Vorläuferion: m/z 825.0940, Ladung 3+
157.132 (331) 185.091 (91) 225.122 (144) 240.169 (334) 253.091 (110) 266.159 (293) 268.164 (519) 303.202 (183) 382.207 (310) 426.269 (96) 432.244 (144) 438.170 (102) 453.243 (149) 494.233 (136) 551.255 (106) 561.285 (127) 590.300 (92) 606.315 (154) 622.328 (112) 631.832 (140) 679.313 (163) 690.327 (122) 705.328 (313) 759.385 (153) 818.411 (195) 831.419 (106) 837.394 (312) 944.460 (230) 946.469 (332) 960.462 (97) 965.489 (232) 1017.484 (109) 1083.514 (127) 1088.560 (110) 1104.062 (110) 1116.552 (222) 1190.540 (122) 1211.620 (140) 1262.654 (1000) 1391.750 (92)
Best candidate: [Delta:H(2)C(2)]-IQNAHDLQHKPSIKFEEEGVK 90%
Modified residues: an acetaldehyde adduct on the N-terminus; Error: -6.4 ppm; Matched intensity: 71%; Bond coverage: 14 of 20; From protein: Cytochrome C oxidase Cbb3 (Fjoh_2540, A5FGU4); Species: Flavobacterium johnsoniae; Order not shown by the fragments: I1-Q2, H9-K10, P11-I13, G19-K21
Peaks accounted for:
157.132 (331)(unassigned) 185.091 (91)(internal-PS) 225.122 (144)(unassigned) 240.169 (334)(a2) 253.091 (110)(internal-HD) 266.159 (293)(internal-HK) 268.164 (519)(b2) 303.202 (183)(y3) 382.207 (310)(b3) 426.269 (96)(internal-KPSI) 432.244 (144)(y4) 438.170 (102)(internal-NAHD) 453.243 (149)(b4) 494.233 (136)(internal-HDLQ) 551.255 (106)(unassigned) 561.285 (127)(y5) 590.300 (92)(b5) 606.315 (154)(b10(2+)) 622.328 (112)(unassigned) 631.832 (140)(y11(2+)) 679.313 (163)(unassigned) 690.327 (122)(y6) 705.328 (313)(b6) 759.385 (153)(unassigned) 818.411 (195)(b7) 831.419 (106)(unassigned) 837.394 (312)(y7) 944.460 (230)(unassigned) 946.469 (332)(b8) 960.462 (97)(unassigned) 965.489 (232)(y8) 1017.484 (109)(unassigned) 1083.514 (127)(unassigned) 1088.560 (110)(unassigned) 1104.062 (110)(unassigned) 1116.552 (222)(unassigned) 1190.540 (122)(unassigned) 1211.620 (140)(b10) 1262.654 (1000)(y11) 1391.750 (92)(unassigned)

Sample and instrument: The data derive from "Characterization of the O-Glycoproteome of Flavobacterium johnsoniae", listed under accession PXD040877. This one is from Flavobacterium johnsoniae UW101. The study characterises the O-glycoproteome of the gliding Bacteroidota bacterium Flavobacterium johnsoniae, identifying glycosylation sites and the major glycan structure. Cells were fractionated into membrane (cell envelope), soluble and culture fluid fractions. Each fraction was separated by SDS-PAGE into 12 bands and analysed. Experimental condition: strain: UW101; material: soluble fraction; extract: SDS-PAGE gel bands, trypsin digest. Proteins were subjected to digestion with trypsin. The instrument in this experiment was Orbitrap Fusion Lumos.